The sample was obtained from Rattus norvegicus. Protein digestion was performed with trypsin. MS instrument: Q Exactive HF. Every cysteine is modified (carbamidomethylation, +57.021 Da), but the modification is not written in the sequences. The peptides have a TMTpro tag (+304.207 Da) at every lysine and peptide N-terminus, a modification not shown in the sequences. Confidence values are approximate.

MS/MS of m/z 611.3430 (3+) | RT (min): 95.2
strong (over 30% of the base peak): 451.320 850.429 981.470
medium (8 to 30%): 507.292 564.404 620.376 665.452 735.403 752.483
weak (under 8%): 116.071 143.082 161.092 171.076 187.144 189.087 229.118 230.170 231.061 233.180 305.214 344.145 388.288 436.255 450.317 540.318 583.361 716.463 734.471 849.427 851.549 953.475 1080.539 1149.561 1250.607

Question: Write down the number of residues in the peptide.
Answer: 11 residues in total.

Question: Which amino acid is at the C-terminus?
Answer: Residue: lysine (K).

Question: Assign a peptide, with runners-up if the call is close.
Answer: MALDDMVSTLK (confidence 99%)

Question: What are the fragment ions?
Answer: 161.092: internal ST-CO, 171.076: internal ST-H2O, 189.087: internal ST, 229.118: internal LD, 231.061: internal DD, 305.214: whole tag, 344.145: internal LDD, 436.255: b1, 451.320: y1, 507.292: b2, 564.404: y2, 620.376: b3, 665.452: y3, 734.471: y4-H2O, 735.403: b4, 752.483: y4, 850.429: b5, 851.549: y5, 953.475: a6, 981.470: b6, 1080.539: b7, 1149.561: b8-H2O, 1250.607: b9-H2O

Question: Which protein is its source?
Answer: T-complex protein 1 subunit gamma (Cct3, Q6P502), residues 128 to 138.

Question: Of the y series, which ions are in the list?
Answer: y1, y2, y3, y4 and y5.

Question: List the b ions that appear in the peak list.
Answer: b1, b2, b3, b4, b5, b6 and b7.

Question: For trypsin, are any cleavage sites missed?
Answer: No site was missed.